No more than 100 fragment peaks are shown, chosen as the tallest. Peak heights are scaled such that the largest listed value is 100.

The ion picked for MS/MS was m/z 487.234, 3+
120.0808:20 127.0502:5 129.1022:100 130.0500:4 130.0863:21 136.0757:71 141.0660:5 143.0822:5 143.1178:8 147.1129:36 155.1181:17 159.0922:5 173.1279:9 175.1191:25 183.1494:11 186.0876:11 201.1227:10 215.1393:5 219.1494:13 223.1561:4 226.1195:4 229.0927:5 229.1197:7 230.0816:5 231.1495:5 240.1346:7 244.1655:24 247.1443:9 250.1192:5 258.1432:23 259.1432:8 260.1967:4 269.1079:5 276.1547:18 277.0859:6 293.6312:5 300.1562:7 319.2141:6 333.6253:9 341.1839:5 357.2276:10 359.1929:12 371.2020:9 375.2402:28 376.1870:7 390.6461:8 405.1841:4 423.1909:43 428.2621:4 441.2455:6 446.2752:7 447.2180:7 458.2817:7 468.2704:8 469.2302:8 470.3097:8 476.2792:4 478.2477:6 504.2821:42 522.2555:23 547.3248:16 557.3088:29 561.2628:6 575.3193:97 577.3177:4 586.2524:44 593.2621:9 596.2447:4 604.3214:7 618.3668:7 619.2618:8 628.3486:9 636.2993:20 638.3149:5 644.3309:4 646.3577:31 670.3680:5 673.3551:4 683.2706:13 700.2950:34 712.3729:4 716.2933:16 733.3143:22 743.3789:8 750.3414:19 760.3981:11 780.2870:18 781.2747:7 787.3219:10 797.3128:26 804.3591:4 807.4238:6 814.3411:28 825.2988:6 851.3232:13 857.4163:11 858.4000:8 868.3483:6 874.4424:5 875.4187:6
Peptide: KFVEAANNYM[Oxidation]EK
How sure: confident
Molecular formula: C64H98N16O21S; Calculated mass: 1458.6813 Da; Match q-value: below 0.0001; Protein: Vitellogenin domain-containing protein (apobb.1, A0A8C4GX89); Measured neutral mass: 1458.680 Da; Residues whose order the peaks leave open: K1-V3
Marked peaks:
129.10  y1-H2O
575.32  b5
136.08  Y immonium
586.25  y4
423.19  y3
504.28  b4
147.11  y1
700.30  y5
646.36  b6
557.31  b5-H2O
814.34  y6
375.24  b3
797.31  y6-NH3
258.14  y2-H2O
522.26  y4-CH4SO
130.09  y1-NH3
120.08  F immonium
636.30  y5-CH4SO
750.34  y6-CH4SO
276.15  y2
547.32  a5
219.15  int FV-CO
683.27  y5-NH3
359.19  y3-CH4SO
760.40  b7
186.09  int AN
857.42  b8-NH3
357.23  b3-H2O
201.12  int VE-CO
628.35  b6-H2O
247.14  int FV
743.38  b7-NH3
259.14  b2-NH3
376.19  int FVE
300.16  int VEA
229.12  int VE
277.09  int M[Oxidation]E
868.35  y7-NH3
874.44  b8
229.09  int NN
143.08  int AA
293.63  y4++
405.18  y3-H2O

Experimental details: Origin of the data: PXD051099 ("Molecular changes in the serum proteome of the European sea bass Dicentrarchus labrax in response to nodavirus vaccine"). Sample origin: Dicentrarchus labrax. Experimental condition: material: blood serum. The proteins underwent trypsin digestion. Analysis was carried out on Orbitrap Exploris 480.